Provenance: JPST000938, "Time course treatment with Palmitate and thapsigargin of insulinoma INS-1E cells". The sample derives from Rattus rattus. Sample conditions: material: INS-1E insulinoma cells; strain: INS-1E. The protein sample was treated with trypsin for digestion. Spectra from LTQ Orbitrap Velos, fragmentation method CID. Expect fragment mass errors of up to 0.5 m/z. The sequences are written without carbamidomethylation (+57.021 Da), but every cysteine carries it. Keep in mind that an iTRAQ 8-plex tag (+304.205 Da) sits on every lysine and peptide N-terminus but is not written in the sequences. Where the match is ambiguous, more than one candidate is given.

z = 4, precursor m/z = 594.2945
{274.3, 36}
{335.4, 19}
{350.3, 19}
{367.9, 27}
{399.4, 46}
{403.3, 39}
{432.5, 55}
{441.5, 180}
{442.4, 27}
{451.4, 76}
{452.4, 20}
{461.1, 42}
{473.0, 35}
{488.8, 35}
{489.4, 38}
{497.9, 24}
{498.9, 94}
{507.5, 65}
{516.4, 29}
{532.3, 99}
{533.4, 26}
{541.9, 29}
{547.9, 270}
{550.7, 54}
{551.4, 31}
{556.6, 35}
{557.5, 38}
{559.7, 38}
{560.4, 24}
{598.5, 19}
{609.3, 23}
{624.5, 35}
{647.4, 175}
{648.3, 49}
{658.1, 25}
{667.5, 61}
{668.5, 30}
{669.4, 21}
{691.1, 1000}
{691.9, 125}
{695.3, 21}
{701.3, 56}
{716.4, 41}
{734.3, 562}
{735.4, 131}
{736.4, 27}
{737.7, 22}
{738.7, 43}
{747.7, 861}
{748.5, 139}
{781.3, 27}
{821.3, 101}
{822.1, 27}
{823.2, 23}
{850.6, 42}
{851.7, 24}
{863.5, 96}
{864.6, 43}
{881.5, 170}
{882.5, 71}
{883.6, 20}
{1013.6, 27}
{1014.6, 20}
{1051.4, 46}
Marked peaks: y2 (274.3), y3 (403.3), y7++ (441.5), y8++ (497.9), y4 (532.3), y4 iso1 (533.4), y5 (647.4), y5 iso1 (648.3), b9++ (691.1), y6 (734.3), y6 iso1 (735.4), b10++ (747.7), b11++ (821.3), y7-H2O (863.5), y7 (881.5), y7 iso1 (882.5), b6-H2O (1013.6)
Likeliest peptide: HNIQFSSFDIFSDEEVR
ID confidence: 99%
Mods: only the fixed ones; Theoretical neutral mass: 2373.1544 Da; Explained intensity: 63%; Cleavages seen: 7 of 16; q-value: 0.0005; Order taken from the database: H1-D9, V16-R17